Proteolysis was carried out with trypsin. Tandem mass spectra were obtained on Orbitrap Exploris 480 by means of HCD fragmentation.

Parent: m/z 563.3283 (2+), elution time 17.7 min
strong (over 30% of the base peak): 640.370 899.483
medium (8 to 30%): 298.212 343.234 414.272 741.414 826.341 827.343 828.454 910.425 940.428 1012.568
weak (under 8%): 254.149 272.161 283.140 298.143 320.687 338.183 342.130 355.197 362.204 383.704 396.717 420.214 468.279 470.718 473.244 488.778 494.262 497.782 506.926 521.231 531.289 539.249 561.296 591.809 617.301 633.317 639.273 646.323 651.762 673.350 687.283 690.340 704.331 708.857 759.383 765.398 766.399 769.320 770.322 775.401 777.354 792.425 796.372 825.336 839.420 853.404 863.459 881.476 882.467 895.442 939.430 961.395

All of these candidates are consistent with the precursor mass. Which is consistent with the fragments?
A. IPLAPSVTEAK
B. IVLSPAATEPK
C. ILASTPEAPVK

C (ILASTPEAPVK). The number of matched b and y ions is 1 for A, 1 for B and 10 for C.

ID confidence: 99%
Matched peaks:
343.234	y3
414.272	y4
272.161	y5(2+)
640.370	y6
320.687	y6(2+)
741.414	y7
828.454	y8
899.483	y9
1012.568	y10
298.212	b3
362.204	y7-18(2+)
881.476	y9-18
497.782	y10-18(2+)
468.279	b5-18
494.262	int(PEAPV)